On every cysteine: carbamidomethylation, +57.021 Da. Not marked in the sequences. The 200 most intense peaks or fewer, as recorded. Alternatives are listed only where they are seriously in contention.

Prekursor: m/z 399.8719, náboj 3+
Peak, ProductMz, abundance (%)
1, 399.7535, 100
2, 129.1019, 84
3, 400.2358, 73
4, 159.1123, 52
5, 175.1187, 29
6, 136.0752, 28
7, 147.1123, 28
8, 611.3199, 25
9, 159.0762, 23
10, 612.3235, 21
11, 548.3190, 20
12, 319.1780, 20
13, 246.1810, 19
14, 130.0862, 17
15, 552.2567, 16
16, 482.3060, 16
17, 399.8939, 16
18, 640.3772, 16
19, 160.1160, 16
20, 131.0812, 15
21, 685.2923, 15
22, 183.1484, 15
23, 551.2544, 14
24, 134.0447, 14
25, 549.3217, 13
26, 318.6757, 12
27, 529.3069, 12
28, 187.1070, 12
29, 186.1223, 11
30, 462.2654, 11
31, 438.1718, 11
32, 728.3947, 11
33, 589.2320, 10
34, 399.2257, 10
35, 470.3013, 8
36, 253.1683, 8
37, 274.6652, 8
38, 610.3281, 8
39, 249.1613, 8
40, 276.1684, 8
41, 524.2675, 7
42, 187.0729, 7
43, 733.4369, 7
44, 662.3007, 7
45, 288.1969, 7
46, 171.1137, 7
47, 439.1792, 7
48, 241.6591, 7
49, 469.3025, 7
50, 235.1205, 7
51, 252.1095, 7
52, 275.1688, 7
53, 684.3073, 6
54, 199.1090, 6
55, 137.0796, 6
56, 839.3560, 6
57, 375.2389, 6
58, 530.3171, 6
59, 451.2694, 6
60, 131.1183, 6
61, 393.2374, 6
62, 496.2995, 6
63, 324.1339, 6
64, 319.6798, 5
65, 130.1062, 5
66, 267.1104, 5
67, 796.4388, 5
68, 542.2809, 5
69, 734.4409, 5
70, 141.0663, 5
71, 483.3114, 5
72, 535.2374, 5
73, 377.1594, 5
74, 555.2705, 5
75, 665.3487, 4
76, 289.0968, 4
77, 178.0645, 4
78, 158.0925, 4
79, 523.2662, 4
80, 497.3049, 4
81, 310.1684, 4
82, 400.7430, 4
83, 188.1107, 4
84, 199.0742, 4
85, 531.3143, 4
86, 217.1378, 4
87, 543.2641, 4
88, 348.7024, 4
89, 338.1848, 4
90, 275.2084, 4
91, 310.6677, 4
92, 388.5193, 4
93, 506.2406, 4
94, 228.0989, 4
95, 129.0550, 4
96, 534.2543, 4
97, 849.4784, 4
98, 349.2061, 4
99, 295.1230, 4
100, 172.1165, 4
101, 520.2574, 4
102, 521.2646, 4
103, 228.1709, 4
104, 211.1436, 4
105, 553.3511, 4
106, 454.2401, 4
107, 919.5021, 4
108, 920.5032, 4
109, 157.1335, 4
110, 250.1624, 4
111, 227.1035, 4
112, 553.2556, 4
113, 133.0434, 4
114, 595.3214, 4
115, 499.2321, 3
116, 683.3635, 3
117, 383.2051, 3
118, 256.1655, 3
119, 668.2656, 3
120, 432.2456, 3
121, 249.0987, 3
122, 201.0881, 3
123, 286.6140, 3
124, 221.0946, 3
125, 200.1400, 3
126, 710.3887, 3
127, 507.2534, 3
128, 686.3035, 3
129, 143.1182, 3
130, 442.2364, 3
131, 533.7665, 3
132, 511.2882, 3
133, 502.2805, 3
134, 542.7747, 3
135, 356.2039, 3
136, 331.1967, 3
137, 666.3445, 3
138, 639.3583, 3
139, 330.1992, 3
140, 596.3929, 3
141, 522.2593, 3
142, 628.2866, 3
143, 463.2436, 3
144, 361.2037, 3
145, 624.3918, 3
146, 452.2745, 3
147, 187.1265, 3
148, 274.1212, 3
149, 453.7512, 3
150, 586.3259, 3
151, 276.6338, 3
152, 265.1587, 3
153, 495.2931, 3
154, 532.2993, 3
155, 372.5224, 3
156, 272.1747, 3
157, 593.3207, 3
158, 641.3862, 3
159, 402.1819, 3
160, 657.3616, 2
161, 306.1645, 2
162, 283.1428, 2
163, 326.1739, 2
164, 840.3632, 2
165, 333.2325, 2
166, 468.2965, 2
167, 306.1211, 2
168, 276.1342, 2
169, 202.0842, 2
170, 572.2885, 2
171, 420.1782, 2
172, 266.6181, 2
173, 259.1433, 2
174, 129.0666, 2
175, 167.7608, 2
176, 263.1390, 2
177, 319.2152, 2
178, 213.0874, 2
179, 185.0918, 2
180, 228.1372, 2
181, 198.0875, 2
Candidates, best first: {"LCQLNHADVK": "very likely"}
Modified residues: only the fixed ones | Theoretical neutral mass: 1196.5972 Da | Mass error: -2.8 ppm | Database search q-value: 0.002 | Observed mass: 1196.594 Da | Residues the ladder does not order: L4-H6
Fragment assignments: y1-H2O 129.1019, y1-NH3 130.0862, y1-H2O isotope 130.1062, imm. C(cam) 133.0434, y1 147.1123, y2-H2O 228.1709, y2 246.1810, b2 274.1212, y3 361.2037, b3 402.1819, y4 432.2456, y8-H2O++ 453.7512, y8-NH3++ 454.2401, y9-H2O++ 533.7665, y9-NH3++ 534.2543, y9++ 542.7747, y6-H2O 665.3487, y7 796.4388

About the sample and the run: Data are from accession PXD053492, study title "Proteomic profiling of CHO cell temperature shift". Source organism: Cricetulus griseus. Conditions of this sample: strain: CHO-K1 (monoclonal antibody producing); material: cells; medium: SFM-II; treatment: temperature shift to 31 °C. enzyme=trypsin. How were the spectra acquired? On Orbitrap Eclipse, using HCD.